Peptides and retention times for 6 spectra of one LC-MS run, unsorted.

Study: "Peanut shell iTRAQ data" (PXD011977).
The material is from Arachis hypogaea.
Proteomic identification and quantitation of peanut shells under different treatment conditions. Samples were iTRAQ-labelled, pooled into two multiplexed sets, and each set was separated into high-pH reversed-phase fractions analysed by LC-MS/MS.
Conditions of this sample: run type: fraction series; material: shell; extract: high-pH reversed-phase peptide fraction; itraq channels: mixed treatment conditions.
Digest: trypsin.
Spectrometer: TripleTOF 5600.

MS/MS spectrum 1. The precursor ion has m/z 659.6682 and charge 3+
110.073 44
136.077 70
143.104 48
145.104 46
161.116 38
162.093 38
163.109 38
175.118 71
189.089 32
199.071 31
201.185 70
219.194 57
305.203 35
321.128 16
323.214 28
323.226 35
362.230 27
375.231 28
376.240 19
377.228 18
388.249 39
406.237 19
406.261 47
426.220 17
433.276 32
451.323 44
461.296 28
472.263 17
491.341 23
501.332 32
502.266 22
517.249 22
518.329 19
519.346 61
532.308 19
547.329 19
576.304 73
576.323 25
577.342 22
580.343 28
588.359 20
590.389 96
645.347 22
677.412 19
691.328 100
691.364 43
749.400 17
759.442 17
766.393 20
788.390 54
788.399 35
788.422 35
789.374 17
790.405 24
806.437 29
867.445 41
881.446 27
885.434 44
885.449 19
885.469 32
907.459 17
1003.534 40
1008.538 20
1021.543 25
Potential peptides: {"[+304.2054]-TIASEQSAPPN[+0.9840]SNSIR": "fairly high, 90%", "[+304.2054]-TIASEQSAPPNSN[+0.9840]SIR": "very low, 10%"}
The site of the modification is ambiguous.
Fragment matches for the leading candidate: 691.328 y6 | 590.389 b3 | 576.304 y5 | 175.118 y1 | 519.346 b2 | 788.390 y7 | 406.261 b1 | 867.445 y8-H2O | 1003.534 b7-H2O | 501.332 b2-H2O | 375.231 y3 | 1021.543 b7 | 491.341 a2 | 885.449 y8 | 677.412 b4
RT (min): 8.6

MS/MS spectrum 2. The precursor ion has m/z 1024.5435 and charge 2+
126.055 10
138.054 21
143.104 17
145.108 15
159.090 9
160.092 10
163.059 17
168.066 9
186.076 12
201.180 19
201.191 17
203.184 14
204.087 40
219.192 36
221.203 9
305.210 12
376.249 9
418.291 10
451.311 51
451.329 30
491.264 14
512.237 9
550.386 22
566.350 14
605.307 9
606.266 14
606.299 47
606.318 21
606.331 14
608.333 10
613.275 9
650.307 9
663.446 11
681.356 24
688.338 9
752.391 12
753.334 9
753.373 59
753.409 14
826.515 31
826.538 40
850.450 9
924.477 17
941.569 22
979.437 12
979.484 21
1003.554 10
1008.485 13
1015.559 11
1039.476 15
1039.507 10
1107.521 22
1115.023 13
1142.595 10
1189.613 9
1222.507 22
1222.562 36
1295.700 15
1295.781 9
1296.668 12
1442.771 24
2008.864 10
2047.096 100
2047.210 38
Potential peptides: {"[+304.2054]-GEDFPEQN[+0.9840]YIVK[+304.2054]": "high, 99%"}
Fragment matches: 753.373 b4 | 451.311 y1 | 606.299 b3 | 826.538 y4 | 1222.562 b8 | 1442.771 y9 | 550.386 y2 | 1107.521 b7 | 941.569 y5 | 979.484 b6 | 1295.700 y8 | 305.210 cleaved tag
RT (min): 20.7

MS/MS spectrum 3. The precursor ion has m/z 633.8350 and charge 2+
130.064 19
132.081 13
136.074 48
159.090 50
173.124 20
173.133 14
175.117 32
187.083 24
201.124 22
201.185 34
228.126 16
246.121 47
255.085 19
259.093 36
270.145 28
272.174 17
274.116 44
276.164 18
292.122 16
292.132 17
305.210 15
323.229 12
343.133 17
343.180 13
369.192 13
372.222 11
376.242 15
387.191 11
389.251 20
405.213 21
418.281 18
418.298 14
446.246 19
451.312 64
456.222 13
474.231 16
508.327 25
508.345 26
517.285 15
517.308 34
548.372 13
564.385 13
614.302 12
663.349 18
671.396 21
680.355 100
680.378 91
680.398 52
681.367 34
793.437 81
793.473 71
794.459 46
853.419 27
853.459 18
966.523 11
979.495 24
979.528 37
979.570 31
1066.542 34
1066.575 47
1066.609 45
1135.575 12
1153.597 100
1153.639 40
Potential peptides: {"ISSWIYQITR": "high, 99%"}
Fragment matches: 1153.597 y9 | 680.378 y5 | 159.090 imm W | 136.074 imm Y | 1066.575 y8 | 979.528 y7 | 517.308 y4 | 175.117 y1 | 270.145 b3-H2O | 201.124 b2 | 405.213 internal IYQ | 389.251 y3 | 276.164 y2 | 663.349 y5-NH3 | 474.231 b4 | 456.222 b4-H2O | 1135.575 y9-H2O | 372.222 y3-NH3
RT (min): 30.7

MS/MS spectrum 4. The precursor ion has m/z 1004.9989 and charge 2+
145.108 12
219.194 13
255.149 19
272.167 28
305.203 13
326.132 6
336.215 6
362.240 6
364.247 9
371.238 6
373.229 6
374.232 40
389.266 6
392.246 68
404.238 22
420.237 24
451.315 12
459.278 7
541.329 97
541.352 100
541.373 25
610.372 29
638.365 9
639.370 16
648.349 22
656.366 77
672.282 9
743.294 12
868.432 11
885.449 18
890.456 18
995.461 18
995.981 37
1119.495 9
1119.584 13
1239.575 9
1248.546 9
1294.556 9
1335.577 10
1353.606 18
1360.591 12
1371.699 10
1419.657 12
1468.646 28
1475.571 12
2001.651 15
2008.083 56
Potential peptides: {"[+304.2054]-SPTGNEAYNDN[+0.9840]GLVPR": "high, 99%"}
Fragment matches: 541.352 y5 | 656.366 y6 | 392.246 b1 | 995.981 prec-H2O²⁺ | 1468.646 b11 | 272.167 y2 | 255.149 y2-NH3 | 885.449 y8 | 890.456 b6 | 1353.606 b10 | 1419.657 y13 | 868.432 y8-NH3 | 364.247 a1 | 371.238 y3
RT (min): 12.8

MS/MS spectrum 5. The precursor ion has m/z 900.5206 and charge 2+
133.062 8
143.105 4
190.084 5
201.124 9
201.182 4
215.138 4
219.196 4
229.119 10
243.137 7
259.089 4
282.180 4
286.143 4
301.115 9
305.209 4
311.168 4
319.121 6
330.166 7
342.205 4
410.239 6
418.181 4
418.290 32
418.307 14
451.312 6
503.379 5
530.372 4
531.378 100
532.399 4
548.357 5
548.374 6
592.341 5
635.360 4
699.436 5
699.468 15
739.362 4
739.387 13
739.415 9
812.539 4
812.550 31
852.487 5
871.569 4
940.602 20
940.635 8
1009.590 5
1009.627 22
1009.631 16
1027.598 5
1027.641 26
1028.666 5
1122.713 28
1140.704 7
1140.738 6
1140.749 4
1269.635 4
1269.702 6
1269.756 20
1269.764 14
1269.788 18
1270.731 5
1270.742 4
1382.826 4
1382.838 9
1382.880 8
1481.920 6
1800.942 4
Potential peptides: {"[+304.2054]-LIPAIQSIEIVEGN": "high, 99%"}
Fragment matches: 531.378 b2 | 418.290 b1 | 812.550 b5 | 1122.713 b8-H2O | 1027.641 b7 | 940.602 b6 | 1009.631 b7-H2O | 699.468 b4 | 1269.764 b9 | 229.119 internal VE | 301.115 y3-H2O | 201.124 internal SI | 1382.838 b10 | 133.062 y1 | 330.166 internal SIE | 410.239 internal PAIQ | 1140.738 b8 | 319.121 y3 | 1481.920 b11 | 190.084 y2 | 503.379 a2 | 305.209 cleaved tag | 282.180 internal IPA
RT (min): 54.9

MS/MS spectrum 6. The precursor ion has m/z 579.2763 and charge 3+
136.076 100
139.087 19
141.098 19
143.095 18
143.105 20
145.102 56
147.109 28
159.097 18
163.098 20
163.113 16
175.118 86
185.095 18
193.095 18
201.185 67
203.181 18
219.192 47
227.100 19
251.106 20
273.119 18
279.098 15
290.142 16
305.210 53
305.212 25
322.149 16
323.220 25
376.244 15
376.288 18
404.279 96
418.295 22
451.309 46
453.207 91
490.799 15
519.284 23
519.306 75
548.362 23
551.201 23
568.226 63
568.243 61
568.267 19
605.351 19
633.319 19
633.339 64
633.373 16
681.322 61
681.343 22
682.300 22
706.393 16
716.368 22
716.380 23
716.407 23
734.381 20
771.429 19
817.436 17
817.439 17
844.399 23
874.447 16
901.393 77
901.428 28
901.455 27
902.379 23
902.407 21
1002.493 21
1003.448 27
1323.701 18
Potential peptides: {"[+304.2054]-VN[+0.9840]NTTGYIDYDR": "high, 98%"}
Fragment matches: 136.076 imm Y | 404.279 b1 | 453.207 y3 | 175.118 y1 | 901.393 y7 | 519.306 b2 | 633.339 b3 | 568.243 y4 | 681.322 y5 | 305.210 cleaved tag | 551.201 y4-NH3 | 716.380 b4-H2O | 844.399 y6 | 734.381 b4 | 605.351 a3 | 376.288 a1 | 273.119 y2-NH3 | 817.436 b5-H2O | 290.142 y2 | 874.447 b6-H2O | 279.098 internal DY
RT (min): 15.1